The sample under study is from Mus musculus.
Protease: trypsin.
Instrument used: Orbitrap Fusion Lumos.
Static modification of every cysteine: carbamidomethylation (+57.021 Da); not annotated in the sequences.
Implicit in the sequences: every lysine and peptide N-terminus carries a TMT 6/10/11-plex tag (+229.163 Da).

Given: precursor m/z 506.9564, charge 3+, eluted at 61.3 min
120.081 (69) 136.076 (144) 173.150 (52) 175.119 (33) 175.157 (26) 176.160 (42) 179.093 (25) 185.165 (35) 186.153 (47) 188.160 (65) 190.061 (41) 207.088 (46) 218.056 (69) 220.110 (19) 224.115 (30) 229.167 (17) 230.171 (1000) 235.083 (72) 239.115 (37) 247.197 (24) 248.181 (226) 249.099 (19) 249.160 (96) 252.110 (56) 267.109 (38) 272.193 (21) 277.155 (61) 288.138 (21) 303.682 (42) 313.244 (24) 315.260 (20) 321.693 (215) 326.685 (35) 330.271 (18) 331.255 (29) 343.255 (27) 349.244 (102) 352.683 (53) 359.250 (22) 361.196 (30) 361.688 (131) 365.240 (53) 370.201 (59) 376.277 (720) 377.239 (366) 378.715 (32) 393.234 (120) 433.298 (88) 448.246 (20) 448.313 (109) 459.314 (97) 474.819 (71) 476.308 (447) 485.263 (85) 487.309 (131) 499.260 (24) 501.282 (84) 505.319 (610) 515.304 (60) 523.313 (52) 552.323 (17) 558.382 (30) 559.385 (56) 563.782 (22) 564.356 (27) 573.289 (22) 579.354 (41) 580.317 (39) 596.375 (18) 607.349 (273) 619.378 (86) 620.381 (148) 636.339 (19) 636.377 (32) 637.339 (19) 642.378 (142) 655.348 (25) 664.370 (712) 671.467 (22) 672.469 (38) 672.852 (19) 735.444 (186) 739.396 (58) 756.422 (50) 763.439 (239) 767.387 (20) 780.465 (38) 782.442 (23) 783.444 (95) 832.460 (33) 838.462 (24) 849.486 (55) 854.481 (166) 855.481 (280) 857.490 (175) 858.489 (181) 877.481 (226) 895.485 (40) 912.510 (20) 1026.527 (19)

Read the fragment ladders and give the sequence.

The 3+ precursor at m/z 506.9564 corresponds to a neutral mass of 1517.847 Da.

y ladder (C-terminus first), start = water + proton (19.018):
y1 376.277: +357.259 = K(+229.16)
y2 505.319: +129.042 = E
y3 642.378: +137.059 = H
y4 756.422: +114.044 = N
y? 912.510: +156.088 = maybe R, or G + V; order not shown
What is left from the last y ion to MH+: 606.34 = a gap, not read here

b ions: N-terminus first, starting mass one proton (1.007):
b1 377.239: +376.232 = F with the terminal +229.16
b2 476.308: +99.069 = V
b3 607.349: +131.041 = M
b4 664.370: +57.021 = G
b5 763.439: +99.069 = V
b6 877.481: +114.042 = N
Subtracting water and the last b ion from MH+: 623.36 = a gap, not read here

We match the spectrum to FVMGVNHEK, calculated mass 1517.843 Da.

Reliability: 99%
Labelled peaks:
* 120.081 = imm(F)
* 224.115 = internal-NH-CO
* 230.171 = whole tag
* 239.115 = internal-HE-CO
* 249.099 = internal-HE-H2O
* 252.110 = internal-NH
* 267.109 = internal-HE
* 288.138 = internal-VMG
* 321.693 = y(3)++
* 349.244 = a(1)
* 359.250 = y(1)-NH3
* 370.201 = y(4)-NH3++
* 376.277 = y(1)
* 377.239 = b(1)
* 378.715 = y(4)++
* 448.246 = y(6)-NH3++
* 448.313 = a(2)
* 476.308 = b(2)
* 487.309 = y(2)-H2O
* 499.260 = b(7)-NH3++
* 501.282 = prec-NH3+++
* 505.319 = y(2)
* 563.782 = b(8)-NH3++
* 579.354 = a(3)
* 607.349 = b(3)
* 636.377 = a(4)
* 642.378 = y(3)
* 664.370 = b(4)
* 735.444 = a(5)
* 739.396 = y(4)-NH3
* 756.422 = y(4)
* 763.439 = b(5)
* 838.462 = y(5)-NH3
* 849.486 = a(6)
* 877.481 = b(6)
* 895.485 = y(6)-NH3
* 912.510 = y(6)
* 1026.527 = y(7)-NH3